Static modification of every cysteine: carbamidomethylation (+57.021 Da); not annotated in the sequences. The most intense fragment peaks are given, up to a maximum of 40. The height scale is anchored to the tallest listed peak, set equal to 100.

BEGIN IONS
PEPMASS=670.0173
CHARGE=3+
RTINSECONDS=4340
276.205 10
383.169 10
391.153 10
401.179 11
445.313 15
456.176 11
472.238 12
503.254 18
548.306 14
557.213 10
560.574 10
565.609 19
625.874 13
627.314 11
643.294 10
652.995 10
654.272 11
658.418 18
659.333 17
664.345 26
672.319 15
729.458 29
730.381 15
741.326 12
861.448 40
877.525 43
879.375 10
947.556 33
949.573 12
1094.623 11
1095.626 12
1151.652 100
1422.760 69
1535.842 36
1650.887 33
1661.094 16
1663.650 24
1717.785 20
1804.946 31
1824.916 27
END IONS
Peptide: NATADIGDVGFAFANVAVKK
How sure: 0.99
Other candidates: nothing close
Formula: C90H142N24O28
Theoretical neutral mass: 2007.0425 Da
Precursor error: -6.2 ppm
Fragment annotation: 445.313 [y4]; 456.176 [b5-NH3]; 625.874 [y12++]; 643.294 [b7]; 658.418 [y6]; 664.345 [prec-NH3+++]; 729.458 [y7]; 861.448 [y17++]; 947.556 [y9]; 1094.623 [y10]; 1095.626 [y10 isotope]; 1151.652 [y11]; 1422.760 [y14]; 1535.842 [y15]; 1650.887 [y16]; 1804.946 [y18-H2O]

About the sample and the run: Peptides were produced with trypsin as the protease. Note that the instrument was timsTOF Pro.